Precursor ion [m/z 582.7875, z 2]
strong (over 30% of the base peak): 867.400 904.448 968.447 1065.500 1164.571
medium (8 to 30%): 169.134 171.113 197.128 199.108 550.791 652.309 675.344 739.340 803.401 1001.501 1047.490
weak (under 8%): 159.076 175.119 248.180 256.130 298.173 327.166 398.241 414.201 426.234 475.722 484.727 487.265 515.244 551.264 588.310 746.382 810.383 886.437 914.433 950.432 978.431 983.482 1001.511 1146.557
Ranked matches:
1) VPTGASTSM(ox)AAR (prob. 0.99)
Modifications: oxidation on M9
Elemental formula: C46H81N15O18S
Error: -0.0 ppm
Bond coverage: 8 of 11
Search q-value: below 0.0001
Protein match: Protein DDI1 homolog 2 isoform X1 (LOC113495725, A0A7E5VQI8)
Protein positions: 103-114
Taxon: Trichoplusia ni
Neutral mass: 1163.560 Da
Marked peaks:
y1+ 175.119
y5+ 551.264
y6+ 652.309
y7+ 739.340
y8+ 810.383
y9+ 867.400
y10+ 968.447
y10++ 484.727
y11+ 1065.500
b2+ 197.128
b3+ 298.173
b5+ 426.234
y5-CH4SO+ 487.265
y6-CH4SO+ 588.310
y7-CH4SO+ 675.344
y8-CH4SO+ 746.382
y9-CH4SO+ 803.401
y10-CH4SO+ 904.448
y10-H2O+ 950.432
y10-H2O++ 475.722
y11-CH4SO+ 1001.501
y11-H2O+ 1047.490
a2+ 169.134
a5+ 398.241
p-CH4SO++ 550.791
p+ 1164.571
int(TG) 159.076
int(PT-CO) 171.113
int(PT) 199.108
int(PTG) 256.130
int(PTGA) 327.166
int(PTGAS) 414.201
int(PTGAST) 515.244

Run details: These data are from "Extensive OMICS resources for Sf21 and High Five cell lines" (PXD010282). The study's record names Spodoptera frugiperda and Trichoplusia ni. Conditions of this sample: strain: High Five; material: cells; extract: tryptic peptides, high pH reversed-phase prefractionated; method: MaxQuant Andromeda peak list, HCD FTMS. Digested with trypsin. The peak lists were processed by MaxQuant, which moves fragments of known charge to their 1+ m/z.